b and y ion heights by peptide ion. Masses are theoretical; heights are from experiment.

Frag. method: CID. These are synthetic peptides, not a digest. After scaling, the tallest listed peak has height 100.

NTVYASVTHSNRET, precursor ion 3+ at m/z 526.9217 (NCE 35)
203.108 1 y3(2+)
216.098 10 b2
249.108 1 y2
260.130 1 y4(2+)
315.166 8 b3
372.175 3 y6(2+)
405.209 1 y3
422.699 2 y7(2+)
472.233 2 y8(2+)
478.230 5 b4
519.252 1 y4
549.267 1 b5
551.268 18 y10(2+)
587.778 1 b11(2+)
606.284 3 y5
632.799 88 y11(2+)
636.299 1 b6
665.829 3 b12(2+)
682.334 100 y12(2+)
730.350 6 b13(2+)
732.857 3 y13(2+)
735.367 1 b7
743.343 1 y6
836.415 1 b8
844.391 1 y7
943.459 1 y8
1030.491 1 y9
1101.528 1 y10

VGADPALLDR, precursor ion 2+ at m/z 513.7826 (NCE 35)
157.097 5 b2
175.119 2 y1
228.134 6 b3
290.146 7 y2
294.179 1 y5(2+)
343.161 71 b4
400.219 4 y7(2+)
403.230 12 y3
435.738 2 y8(2+)
440.214 2 b5
464.248 3 y9(2+)
516.314 1 y4
587.351 4 y5
624.335 7 b7
684.404 100 y6
737.419 6 b8
799.431 17 y7
852.446 3 b9
870.468 12 y8
927.489 12 y9

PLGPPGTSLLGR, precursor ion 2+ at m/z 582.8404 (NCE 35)
175.119 1 y1
211.144 13 b2
232.140 4 y2
268.166 8 b3
323.698 2 y6(2+)
345.224 3 y3
352.208 1 y7(2+)
365.218 3 b4
400.735 6 y8(2+)
449.261 83 y9(2+)
458.309 2 y4
462.271 3 b5
477.772 47 y10(2+)
519.293 7 b6
534.314 9 y11(2+)
545.341 11 y5
620.340 3 b7
646.388 4 y6
703.410 6 y7
707.372 2 b8
800.462 32 y8
820.456 2 b9
897.515 29 y9
933.540 6 b10
954.537 100 y10
990.562 3 b11
1067.621 7 y11

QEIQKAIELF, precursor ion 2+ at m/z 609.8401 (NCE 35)
166.086 1 y1
258.108 7 b2
279.170 30 y2
314.177 1 b5(2+)
349.695 1 b6(2+)
360.718 1 y6(2+)
371.193 10 b3
406.237 2 b7(2+)
408.213 19 y3
424.747 1 y7(2+)
470.759 32 b8(2+)
481.289 13 y8(2+)
499.251 11 b4
521.297 5 y4
527.301 100 b9(2+)
545.811 1 y9(2+)
592.334 8 y5
627.346 3 b5
698.383 4 b6
720.429 19 y6
811.467 29 b7
848.488 12 y7
940.510 37 b8
961.572 17 y8
1053.594 6 b9
1090.614 1 y9

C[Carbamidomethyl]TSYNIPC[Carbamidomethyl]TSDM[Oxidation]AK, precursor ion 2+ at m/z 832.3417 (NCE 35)
262.086 1 b2
349.118 1 b3
365.185 1 y3
480.212 1 y4
512.181 1 b4
567.244 2 y5
626.224 3 b5
658.286 1 y11(2+)
668.292 2 y6
739.308 26 b6
752.326 1 y13(2+)
925.375 100 y8
996.391 1 b8
1038.459 5 y9
1097.439 1 b9
1152.502 7 y10
1184.471 1 b10
1299.498 1 b11
1315.566 2 y11
1402.598 3 y12
1446.533 1 b12
1503.645 1 y13
1517.571 1 b13

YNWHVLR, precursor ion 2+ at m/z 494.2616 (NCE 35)
175.119 11 y1
262.669 7 y4(2+)
278.114 39 b2
288.203 23 y2
301.130 2 b4(2+)
350.664 1 b5(2+)
355.708 44 y5(2+)
387.271 40 y3
407.206 1 b6(2+)
412.730 41 y6(2+)
464.193 12 b3
524.330 87 y4
601.252 13 b4
700.320 16 b5
710.410 100 y5
813.404 11 b6
824.453 8 y6

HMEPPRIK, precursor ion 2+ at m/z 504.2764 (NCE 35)
147.113 1 y1
248.105 1 b4(2+)
257.179 1 y4(2+)
260.197 3 y2
269.107 52 b2
296.631 1 b5(2+)
305.705 4 y5(2+)
370.227 1 y6(2+)
374.682 5 b6(2+)
398.149 28 b3
416.298 2 y3
431.224 7 b7(2+)
435.747 12 y7(2+)
495.202 80 b4
513.351 3 y4
592.255 4 b5
610.404 100 y5
739.446 78 y6
748.356 3 b6
861.440 5 b7
870.487 32 y7

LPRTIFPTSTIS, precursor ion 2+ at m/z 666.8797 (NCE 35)
211.144 1 b2
219.134 1 y2
320.182 1 y3
367.245 1 b3
407.214 1 y4
413.253 1 b7(2+)
463.777 4 b8(2+)
468.293 1 b4
507.293 3 b9(2+)
508.261 1 y5
557.816 31 b10(2+)
561.811 1 y10(2+)
581.377 7 b5
605.314 100 y6
610.338 2 y11(2+)
614.358 54 b11(2+)
728.445 27 b6
752.383 6 y7
825.498 1 b7
865.467 1 y8
926.546 5 b8
966.514 1 y9
1013.578 3 b9
1114.625 10 b10
1122.615 1 y10
1219.668 1 y11
1227.710 1 b11